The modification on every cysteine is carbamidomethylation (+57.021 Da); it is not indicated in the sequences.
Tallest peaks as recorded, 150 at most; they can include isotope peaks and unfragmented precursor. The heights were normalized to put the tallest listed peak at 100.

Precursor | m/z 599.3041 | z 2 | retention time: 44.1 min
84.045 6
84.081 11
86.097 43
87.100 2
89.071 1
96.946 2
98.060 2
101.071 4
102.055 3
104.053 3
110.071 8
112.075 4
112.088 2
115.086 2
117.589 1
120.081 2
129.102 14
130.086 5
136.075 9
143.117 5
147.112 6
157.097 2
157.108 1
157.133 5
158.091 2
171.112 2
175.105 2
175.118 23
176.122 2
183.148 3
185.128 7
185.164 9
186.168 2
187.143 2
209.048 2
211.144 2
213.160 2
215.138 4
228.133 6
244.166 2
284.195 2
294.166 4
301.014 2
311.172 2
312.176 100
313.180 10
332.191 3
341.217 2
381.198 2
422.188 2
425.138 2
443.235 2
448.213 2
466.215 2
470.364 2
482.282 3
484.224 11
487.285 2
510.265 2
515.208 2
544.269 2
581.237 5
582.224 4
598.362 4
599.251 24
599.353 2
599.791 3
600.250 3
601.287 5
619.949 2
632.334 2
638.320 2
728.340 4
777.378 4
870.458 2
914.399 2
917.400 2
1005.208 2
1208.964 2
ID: LAVADMDHLGR (secure, 99%)
Modified residues: none; Share of listed intensity explained: 26%; Backbone bonds with an ion: 7 of 10; Species: Nitrospira moscoviensis; Precursor neutral mass: 1196.594 Da
Peak assignments: 86.097 [Imm-L/I] | 87.100 [Imm-L/I M+1] | 104.053 [Imm-M] | 110.071 [Imm-H] | 112.088 [Imm-R-NH3] | 157.108 [y1-H2O] | 157.133 [a2] | 158.091 [y1-NH3] | 175.118 [y1] | 176.122 [y1 M+1] | 185.128 [b2] | 284.195 [b3] | 422.188 [y7(2+)] | 482.282 [y4] | 601.287 [b6] | 728.340 [y6] | 914.399 [y8]

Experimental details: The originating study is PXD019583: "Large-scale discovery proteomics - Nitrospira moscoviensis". organism=Nitrospira moscoviensis. The sample was digested using trypsin. Instrument: Q Exactive.